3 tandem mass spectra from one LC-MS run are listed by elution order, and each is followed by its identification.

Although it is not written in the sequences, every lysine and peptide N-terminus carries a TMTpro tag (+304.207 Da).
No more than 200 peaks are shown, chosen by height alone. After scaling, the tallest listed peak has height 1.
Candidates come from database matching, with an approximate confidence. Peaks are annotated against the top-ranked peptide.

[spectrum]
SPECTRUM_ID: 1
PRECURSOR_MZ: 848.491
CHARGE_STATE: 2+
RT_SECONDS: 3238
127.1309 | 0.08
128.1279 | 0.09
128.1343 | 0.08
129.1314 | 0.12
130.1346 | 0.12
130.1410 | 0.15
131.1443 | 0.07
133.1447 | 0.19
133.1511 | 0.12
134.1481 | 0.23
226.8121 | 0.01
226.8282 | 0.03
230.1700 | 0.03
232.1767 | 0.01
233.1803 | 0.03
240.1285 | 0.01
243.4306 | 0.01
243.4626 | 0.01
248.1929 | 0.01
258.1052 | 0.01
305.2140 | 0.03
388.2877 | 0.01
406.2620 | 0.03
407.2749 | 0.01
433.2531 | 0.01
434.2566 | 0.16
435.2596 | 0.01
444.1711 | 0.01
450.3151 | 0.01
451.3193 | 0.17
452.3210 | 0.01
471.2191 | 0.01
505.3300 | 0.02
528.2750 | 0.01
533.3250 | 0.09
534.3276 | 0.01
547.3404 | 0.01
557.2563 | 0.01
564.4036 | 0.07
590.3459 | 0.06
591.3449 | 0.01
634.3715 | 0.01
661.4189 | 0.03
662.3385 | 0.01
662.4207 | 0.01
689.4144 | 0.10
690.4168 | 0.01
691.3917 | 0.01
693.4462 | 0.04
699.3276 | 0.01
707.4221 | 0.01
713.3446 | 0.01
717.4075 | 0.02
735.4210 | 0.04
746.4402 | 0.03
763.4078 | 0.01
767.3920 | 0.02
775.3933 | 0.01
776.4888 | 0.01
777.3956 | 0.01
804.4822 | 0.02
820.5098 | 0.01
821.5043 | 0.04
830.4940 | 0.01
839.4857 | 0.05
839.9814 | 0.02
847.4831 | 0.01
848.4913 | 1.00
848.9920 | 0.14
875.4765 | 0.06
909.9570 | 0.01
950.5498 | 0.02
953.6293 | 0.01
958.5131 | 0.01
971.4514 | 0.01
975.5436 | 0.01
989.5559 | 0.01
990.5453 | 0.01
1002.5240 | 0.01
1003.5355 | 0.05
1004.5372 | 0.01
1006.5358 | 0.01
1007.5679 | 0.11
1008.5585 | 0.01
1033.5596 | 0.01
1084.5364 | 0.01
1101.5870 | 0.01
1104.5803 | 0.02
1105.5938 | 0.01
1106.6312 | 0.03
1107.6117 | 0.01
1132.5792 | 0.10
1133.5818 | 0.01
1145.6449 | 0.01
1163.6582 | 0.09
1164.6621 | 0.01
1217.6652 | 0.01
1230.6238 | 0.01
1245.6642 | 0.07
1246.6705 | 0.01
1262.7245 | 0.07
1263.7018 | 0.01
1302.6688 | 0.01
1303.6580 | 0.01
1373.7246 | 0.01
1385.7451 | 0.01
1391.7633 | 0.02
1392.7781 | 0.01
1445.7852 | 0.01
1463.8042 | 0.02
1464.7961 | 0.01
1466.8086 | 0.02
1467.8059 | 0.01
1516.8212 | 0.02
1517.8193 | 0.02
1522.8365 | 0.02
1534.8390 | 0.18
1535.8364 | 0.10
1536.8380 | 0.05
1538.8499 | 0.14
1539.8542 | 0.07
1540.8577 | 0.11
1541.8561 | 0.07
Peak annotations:
451.3193 y1 +K
564.4036 y2 +I
693.4462 y3 +E
821.5043 y4 +Q
950.5498 y5 +E
1007.5679 y6 +G
1106.6312 y7 +V
1163.6582 y8 +G
1262.7245 y9 +V
434.2566 b1 +E
533.3250 b2 +V
590.3459 b3 +G
689.4144 b4 +V
746.4402 b5 +G
875.4765 b6 +E
1003.5355 b7 +Q
1132.5792 b8 +E
1245.6642 b9 +I
804.4822 y4-NH3
989.5559 y6-H2O
990.5453 y6-NH3
1145.6449 y8-H2O
406.2620 a1
505.3300 a2
661.4189 a4
847.4831 a6
975.5436 a7
1104.5803 a8
1217.6652 a9
839.4857 parent-H2O++
848.4913 parent++
444.1711 GEQE internal
305.2140 intact tag
127.1309 reporter ion
128.1279 reporter ion
128.1343 reporter ion
129.1314 reporter ion
130.1346 reporter ion
130.1410 reporter ion
131.1443 reporter ion
133.1447 reporter ion
133.1511 reporter ion
134.1481 reporter ion
435.2596 b1 iso1
452.3210 y1 iso1
534.3276 b2 iso1
591.3449 b3 iso1
662.4207 a4 iso1
690.4168 b4 iso1
839.9814 parent-H2O++ iso1
848.9920 parent++ iso1
1004.5372 b7 iso1
1133.5818 b8 iso1
1164.6621 y8 iso1
1246.6705 b9 iso1
Possible sequences:
  EVGVGEQEIK (prob. 0.99)
Modified residues: only the fixed ones; Elemental formula: C62[13C]14H128N14[15N]4O24; Theoretical neutral mass: 1694.9700 Da; Taxon: Bdellovibrio bacteriovorus; Residues whose order the peaks leave open: none

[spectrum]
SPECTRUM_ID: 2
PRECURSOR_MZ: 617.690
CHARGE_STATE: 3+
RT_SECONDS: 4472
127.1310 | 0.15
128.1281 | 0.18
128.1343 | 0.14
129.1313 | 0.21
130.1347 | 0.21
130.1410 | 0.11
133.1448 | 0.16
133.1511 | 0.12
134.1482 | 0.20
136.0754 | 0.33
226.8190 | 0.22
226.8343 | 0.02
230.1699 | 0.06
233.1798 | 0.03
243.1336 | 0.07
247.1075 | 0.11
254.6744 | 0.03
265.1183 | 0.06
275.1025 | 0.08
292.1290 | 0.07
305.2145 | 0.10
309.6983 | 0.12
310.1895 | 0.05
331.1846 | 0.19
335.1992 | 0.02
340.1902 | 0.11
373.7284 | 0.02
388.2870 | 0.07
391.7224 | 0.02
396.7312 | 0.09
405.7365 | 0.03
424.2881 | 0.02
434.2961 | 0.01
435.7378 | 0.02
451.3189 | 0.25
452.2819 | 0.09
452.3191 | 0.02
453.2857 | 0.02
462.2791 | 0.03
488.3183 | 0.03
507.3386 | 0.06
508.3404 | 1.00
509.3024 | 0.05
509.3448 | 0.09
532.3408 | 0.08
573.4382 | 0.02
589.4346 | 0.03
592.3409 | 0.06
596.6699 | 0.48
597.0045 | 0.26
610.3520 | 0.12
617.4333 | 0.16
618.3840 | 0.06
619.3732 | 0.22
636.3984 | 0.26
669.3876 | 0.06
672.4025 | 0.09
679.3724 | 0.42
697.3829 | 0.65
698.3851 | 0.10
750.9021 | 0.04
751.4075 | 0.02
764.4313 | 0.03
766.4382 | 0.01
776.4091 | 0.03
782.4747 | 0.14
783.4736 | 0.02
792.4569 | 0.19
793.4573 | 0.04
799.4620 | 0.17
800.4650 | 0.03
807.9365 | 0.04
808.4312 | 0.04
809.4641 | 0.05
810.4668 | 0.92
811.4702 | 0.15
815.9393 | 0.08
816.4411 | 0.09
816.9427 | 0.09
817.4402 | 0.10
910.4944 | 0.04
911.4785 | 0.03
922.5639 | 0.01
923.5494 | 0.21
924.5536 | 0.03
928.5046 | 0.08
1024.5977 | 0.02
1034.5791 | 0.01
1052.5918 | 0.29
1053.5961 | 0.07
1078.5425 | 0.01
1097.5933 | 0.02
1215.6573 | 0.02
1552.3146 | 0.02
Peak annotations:
451.3189 y1 +K
508.3404 y2 +G
254.6744 y2++
636.3984 y3 +Q
799.4620 y4 +Y
928.5046 y5 +E
452.2819 b1 +F
509.3024 b2 +G
610.3520 b3 +T
697.3829 b4 +S
810.4668 b5 +L
923.5494 b6 +I
1052.5918 b7 +E
1215.6573 b8 +Y
434.2961 y1-NH3
618.3840 y3-H2O
619.3732 y3-NH3
310.1895 y3-NH3++
391.7224 y4-NH3++
910.4944 y5-H2O
911.4785 y5-NH3
592.3409 b3-H2O
679.3724 b4-H2O
792.4569 b5-H2O
1034.5791 b7-H2O
424.2881 a1
669.3876 a4
782.4747 a5
1024.5977 a7
243.1336 IE internal
292.1290 YQ internal
136.0754 imm Y
305.2145 intact tag
127.1310 reporter ion
128.1281 reporter ion
128.1343 reporter ion
129.1313 reporter ion
130.1347 reporter ion
130.1410 reporter ion
133.1448 reporter ion
133.1511 reporter ion
134.1482 reporter ion
452.3191 y1 iso1
453.2857 b1 iso1
509.3448 y2 iso1
698.3851 b4 iso1
783.4736 a5 iso1
793.4573 b5-H2O iso1
800.4650 y4 iso1
811.4702 b5 iso1
924.5536 b6 iso1
1053.5961 b7 iso1
Possible sequences:
  FGTSLIEYQGK (prob. 0.99)
Modified residues: only the fixed ones; Elemental formula: C73[13C]14H137N15[15N]4O24; Theoretical neutral mass: 1850.0435 Da; Taxon: Bdellovibrio bacteriovorus; Residues whose order the peaks leave open: none

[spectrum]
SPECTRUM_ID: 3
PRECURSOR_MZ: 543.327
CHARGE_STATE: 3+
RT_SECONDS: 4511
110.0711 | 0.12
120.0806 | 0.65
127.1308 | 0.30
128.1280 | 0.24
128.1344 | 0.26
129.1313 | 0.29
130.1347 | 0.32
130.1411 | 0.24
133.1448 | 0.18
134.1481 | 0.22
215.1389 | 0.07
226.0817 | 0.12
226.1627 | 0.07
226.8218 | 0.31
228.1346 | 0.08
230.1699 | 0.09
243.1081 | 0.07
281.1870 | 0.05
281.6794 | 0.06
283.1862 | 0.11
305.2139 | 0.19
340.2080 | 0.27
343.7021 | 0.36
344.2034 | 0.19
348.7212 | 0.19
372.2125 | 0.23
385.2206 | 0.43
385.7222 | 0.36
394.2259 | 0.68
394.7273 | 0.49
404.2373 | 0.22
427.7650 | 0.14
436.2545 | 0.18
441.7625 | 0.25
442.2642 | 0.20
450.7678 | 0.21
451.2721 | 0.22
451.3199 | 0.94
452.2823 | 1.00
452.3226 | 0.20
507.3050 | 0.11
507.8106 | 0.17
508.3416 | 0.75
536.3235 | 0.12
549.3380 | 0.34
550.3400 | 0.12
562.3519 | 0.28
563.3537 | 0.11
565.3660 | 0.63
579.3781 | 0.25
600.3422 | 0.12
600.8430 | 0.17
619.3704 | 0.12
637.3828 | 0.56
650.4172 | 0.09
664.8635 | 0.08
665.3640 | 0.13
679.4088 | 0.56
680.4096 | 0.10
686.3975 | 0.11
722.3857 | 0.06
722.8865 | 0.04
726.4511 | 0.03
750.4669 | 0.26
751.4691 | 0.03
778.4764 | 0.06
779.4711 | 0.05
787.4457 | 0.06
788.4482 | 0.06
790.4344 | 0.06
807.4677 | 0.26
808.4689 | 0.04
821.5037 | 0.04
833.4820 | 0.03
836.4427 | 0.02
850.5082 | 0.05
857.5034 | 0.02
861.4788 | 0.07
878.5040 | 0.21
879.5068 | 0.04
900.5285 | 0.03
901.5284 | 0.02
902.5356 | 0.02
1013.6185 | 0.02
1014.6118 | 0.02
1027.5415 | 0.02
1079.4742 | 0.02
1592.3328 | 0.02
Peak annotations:
451.3199 y1 +K
226.1627 y1++
508.3416 y2 +G
637.3828 y3 +E
750.4669 y4 +L
821.5037 y5 +A
452.2823 b1 +F
565.3660 b2 +L
679.4088 b3 +N
807.4677 b4 +Q
878.5040 b5 +A
619.3704 y3-H2O
790.4344 b4-NH3
861.4788 b5-NH3
779.4711 a4
850.5082 a5
228.1346 LN internal
243.1081 NQ internal
120.0806 imm F
305.2139 intact tag
127.1308 reporter ion
128.1280 reporter ion
128.1344 reporter ion
129.1313 reporter ion
130.1347 reporter ion
130.1411 reporter ion
133.1448 reporter ion
134.1481 reporter ion
452.3226 y1 iso1
680.4096 b3 iso1
751.4691 y4 iso1
808.4689 b4 iso1
879.5068 b5 iso1
Possible sequences:
  FLNQALEGK (prob. 0.99)
Modified residues: only the fixed ones; Elemental formula: C62[13C]14H124N14[15N]4O20; Theoretical neutral mass: 1626.9590 Da; Taxon: Bdellovibrio bacteriovorus; Residues whose order the peaks leave open: none
Likely also present: MIHTLLGEENFQK, 4+, precursor 542.81. Ions: b2 549.3380, y2 579.3781, b3 686.3975, y3 726.4511, b4 787.4457, b5 900.5285, b6 1013.6185

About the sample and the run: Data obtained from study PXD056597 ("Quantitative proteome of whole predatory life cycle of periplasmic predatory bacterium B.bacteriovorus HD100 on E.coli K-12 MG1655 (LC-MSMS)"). The origin of the sample is Bdellovibrio bacteriovorus HD100. The study measures the proteome of the predatory bacterium Bdellovibrio bacteriovorus HD100 across its whole predatory life cycle on Escherichia coli K-12 MG1655 prey, sampling from 15 min to 7 h after mixing, plus attack-phase predator and prey-only controls. Each biological replicate (five in total) was TMTpro 18-plex labelled with a pooled reference, then fractionated at high pH before LC-MS/MS. Sample details: strain: HD100 and K-12 MG1655; material: cell pellet; genotype: wild type; medium: Ca/HEPES buffer. The proteins underwent trypsin digestion. MS instrument: Orbitrap Fusion Lumos.